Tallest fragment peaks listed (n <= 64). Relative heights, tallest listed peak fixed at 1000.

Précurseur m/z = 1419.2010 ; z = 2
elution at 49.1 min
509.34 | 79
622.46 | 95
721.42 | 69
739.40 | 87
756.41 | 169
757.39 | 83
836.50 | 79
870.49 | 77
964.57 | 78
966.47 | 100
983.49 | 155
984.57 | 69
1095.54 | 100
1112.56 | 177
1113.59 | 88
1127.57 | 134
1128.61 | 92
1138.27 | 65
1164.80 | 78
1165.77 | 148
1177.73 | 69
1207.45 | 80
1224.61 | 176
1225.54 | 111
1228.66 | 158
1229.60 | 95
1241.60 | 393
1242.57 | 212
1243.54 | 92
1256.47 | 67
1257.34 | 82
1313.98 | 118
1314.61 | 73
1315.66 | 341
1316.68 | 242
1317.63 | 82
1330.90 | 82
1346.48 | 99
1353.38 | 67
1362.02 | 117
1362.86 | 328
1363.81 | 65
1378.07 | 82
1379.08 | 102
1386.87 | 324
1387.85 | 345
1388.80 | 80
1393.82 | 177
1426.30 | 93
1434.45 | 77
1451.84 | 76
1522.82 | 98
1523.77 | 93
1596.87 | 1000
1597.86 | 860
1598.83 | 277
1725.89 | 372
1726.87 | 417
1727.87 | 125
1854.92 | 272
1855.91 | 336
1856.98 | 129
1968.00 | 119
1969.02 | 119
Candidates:
#1 NPNAM(ox)LVNLEEPLASTYQDVLYQAK - very high, 99%
Mods: oxidation on M5
Theoretical neutral mass: 2836.3953 Da
Precursor mass error: -2.8 ppm
Matched intensity: 75%
Backbone bonds with an ion: 15 of 24
Protein match: Ras GTPase-activating-like protein IQGAP1 (IQGAP1, A0A3Q2HXB2)
Position in protein: 434-458
Precursor neutral mass: 2836.387 Da
Peak annotations:
- y(14), 1596.87
- y(14) iso1, 1597.86
- y(15) iso1, 1726.87
- b(11), 1241.60
- y(15), 1725.89
- y(12) iso1, 1387.85
- y(11), 1315.66
- y(16) iso1, 1855.91
- y(12), 1386.87
- y(16), 1854.92
- y(11) iso1, 1316.68
- b(11) iso1, 1242.57
- b(10), 1112.56
- b(11)-NH3, 1224.61
- b(7), 756.41
- y(10), 1228.66
- b(9), 983.49
- y(9), 1127.57
- y(17), 1968.00
- y(17) iso1, 1969.02
- y(23)++, 1313.98
- b(11)-NH3 iso1, 1225.54
- b(10)-NH3, 1095.54
- b(9)-NH3, 966.47
- b(14), 1522.82
- y(10) iso1, 1229.60
- y(5), 622.46
- b(14) iso1, 1523.77
- y(9) iso1, 1128.61
- b(10) iso1, 1113.59
- b(7)-NH3, 739.40
- b(7) iso1, 757.39
- y(7), 836.50
- y(4), 509.34
- y(8), 964.57
- b(8), 870.49
- b(13), 1451.84
- y(6), 721.42
- y(24)-H2O++, 1353.38

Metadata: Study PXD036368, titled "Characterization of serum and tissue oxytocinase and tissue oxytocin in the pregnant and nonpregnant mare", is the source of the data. The sample was taken from Equus caballus. enzyme=trypsin. The instrument in this experiment was Orbitrap Fusion. Fragment m/z values are accurate only to about 0.5.